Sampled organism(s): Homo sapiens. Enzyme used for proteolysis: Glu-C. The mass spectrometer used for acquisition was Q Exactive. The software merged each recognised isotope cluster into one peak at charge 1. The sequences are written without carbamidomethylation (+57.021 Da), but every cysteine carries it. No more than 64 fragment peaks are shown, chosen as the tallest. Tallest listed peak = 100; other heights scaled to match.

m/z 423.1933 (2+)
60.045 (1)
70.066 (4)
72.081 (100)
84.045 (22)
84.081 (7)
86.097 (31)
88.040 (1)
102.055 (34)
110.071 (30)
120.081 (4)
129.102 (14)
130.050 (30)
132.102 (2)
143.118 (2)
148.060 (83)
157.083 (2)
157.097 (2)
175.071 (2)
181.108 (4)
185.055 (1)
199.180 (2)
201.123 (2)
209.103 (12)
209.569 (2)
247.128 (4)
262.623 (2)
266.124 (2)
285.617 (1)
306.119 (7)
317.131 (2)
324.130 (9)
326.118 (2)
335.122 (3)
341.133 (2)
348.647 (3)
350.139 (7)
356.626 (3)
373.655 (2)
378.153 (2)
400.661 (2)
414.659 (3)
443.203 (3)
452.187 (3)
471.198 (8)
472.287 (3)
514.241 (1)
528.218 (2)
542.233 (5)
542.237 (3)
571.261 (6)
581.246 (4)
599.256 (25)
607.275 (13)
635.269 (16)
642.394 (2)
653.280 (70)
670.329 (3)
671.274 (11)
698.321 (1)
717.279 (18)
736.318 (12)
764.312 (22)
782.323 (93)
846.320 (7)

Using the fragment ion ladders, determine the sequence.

A neutral mass of 844.372 Da follows from the precursor at m/z 423.1933 with charge 2+.

b fragments, read from the N-terminus, starting with one proton (1.007):
b2 209.103: +208.096 = a gap, perhaps A + H
b3 324.130: +115.027 = D
b4 471.198: +147.068 = F
b5 542.237: +71.039 = A
b6 599.256: +57.019 = G
b7 698.321: +99.065 = V
Last b -> MH+ - H2O (whole peptide): 129.05 = E

Partial sequence: [gap 208.096]DFAGVE.

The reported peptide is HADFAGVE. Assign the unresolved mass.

HA weighs 208.096, for the gap of 208.096.
Peptide mass: 844.372 Da (calculated).

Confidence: 0.99
Labelled peaks: 72.081 Imm-V; 84.045 Imm-E-H2O; 88.040 Imm-D; 102.055 Imm-E; 110.071 Imm-H; 120.081 Imm-F; 129.102 internal GV-CO; 130.050 y1-H2O; 148.060 y1; 157.097 internal GV; 181.108 a2; 209.103 b2; 247.128 y2; 306.119 b3-H2O; 324.130 b3; 443.203 a4; 471.198 b4; 514.241 a5; 542.237 b5; 571.261 a6; 581.246 b6-H2O; 599.256 b6; 670.329 a7; 698.321 b7